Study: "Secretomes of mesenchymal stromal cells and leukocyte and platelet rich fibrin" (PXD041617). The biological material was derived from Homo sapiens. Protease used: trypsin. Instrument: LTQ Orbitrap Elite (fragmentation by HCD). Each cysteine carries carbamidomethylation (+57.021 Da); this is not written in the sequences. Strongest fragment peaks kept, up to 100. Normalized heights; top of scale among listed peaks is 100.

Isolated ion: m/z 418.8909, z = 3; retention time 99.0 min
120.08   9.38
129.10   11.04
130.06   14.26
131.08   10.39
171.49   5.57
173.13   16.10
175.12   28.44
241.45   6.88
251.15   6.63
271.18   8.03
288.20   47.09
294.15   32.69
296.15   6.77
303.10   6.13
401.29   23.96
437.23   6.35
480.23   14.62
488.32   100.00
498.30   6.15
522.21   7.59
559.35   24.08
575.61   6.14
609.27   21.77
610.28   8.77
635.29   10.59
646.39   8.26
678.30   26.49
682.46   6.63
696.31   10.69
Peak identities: 175.12 = y1 +R, 288.20 = y2 +L, 401.29 = y3 +L, 488.32 = y4 +S, 559.35 = y5 +A, 646.39 = y6 +S, 294.15 = b2 +(+43.01)-IH, 480.23 = b3 +W, 609.27 = b4 +E, 696.31 = b5 +S, 271.18 = y2-NH3, 678.30 = b5-H2O, 129.10 = a1
Possible peptides:
* (+43.01)-IHWESASLLR [good]
PTMs: carbamylation on the N-terminus
Molecular formula: C56H87N17O16
Monoisotopic mass: 1253.6517 Da
Explained intensity: 73%
Cleavages seen: 8 of 9
Protein's organism: Homo sapiens
Precursor neutral mass: 1253.651 Da
Stretches of unproven order: I1-H2